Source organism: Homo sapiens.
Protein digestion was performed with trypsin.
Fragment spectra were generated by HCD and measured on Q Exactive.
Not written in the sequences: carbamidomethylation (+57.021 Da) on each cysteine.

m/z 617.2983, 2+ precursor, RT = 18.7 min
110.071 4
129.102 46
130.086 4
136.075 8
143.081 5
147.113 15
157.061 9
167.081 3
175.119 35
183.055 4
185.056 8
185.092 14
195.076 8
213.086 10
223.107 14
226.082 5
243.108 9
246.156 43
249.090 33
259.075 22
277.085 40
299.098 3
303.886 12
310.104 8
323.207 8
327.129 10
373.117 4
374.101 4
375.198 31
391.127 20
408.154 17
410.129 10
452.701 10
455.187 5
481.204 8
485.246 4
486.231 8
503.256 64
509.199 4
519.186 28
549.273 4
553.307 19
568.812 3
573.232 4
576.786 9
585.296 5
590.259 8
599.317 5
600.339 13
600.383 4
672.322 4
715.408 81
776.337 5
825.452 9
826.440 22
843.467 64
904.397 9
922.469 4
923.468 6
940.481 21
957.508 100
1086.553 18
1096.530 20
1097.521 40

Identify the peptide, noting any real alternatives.
M[Oxidation]ENQVLQEAR (firm)

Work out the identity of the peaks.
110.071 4 ?
129.102 46 ?
130.086 4 ?
136.075 8 ?
143.081 5 ?
147.113 15 ?
157.061 9 ?
167.081 3 ?
175.119 35 y1
183.055 4 ?
185.056 8 ?
185.092 14 ?
195.076 8 ?
213.086 10 b2-CH4SO
223.107 14 ?
226.082 5 ?
243.108 9 int(NQ)
246.156 43 y2
249.090 33 a2
259.075 22 b2-H2O
277.085 40 b2
299.098 3 ?
303.886 12 ?
310.104 8 ?
323.207 8 ?
327.129 10 b3-CH4SO
373.117 4 b3-H2O
374.101 4 b3-NH3
375.198 31 y3
391.127 20 b3
408.154 17 ?
410.129 10 ?
452.701 10 ?
455.187 5 b4-CH4SO
481.204 8 ?
485.246 4 y4-H2O
486.231 8 y4-NH3
503.256 64 y4
509.199 4 ?
519.186 28 b4
549.273 4 ?
553.307 19 ?
568.812 3 ?
573.232 4 ?
576.786 9 ?
585.296 5 p-CH4SO^2+
590.259 8 ?
599.317 5 y5-NH3
600.339 13 ?
600.383 4 ?
672.322 4 ?
715.408 81 y6
776.337 5 ?
825.452 9 y7-H2O
826.440 22 y7-NH3
843.467 64 y7
904.397 9 ?
922.469 4 ?
923.468 6 ?
940.481 21 y8-NH3
957.508 100 y8
1086.553 18 y9
1096.530 20 ?
1097.521 40 ?

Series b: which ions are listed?
b2, b3 and b4.

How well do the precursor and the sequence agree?
The calculated m/z equals 617.2982; accordingly, the error equals +0.1 ppm.

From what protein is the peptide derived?
Brefeldin A-inhibited guanine nucleotide-exchange protein 2 (ARFGEF2, Q9Y6D5), residues 197 to 206.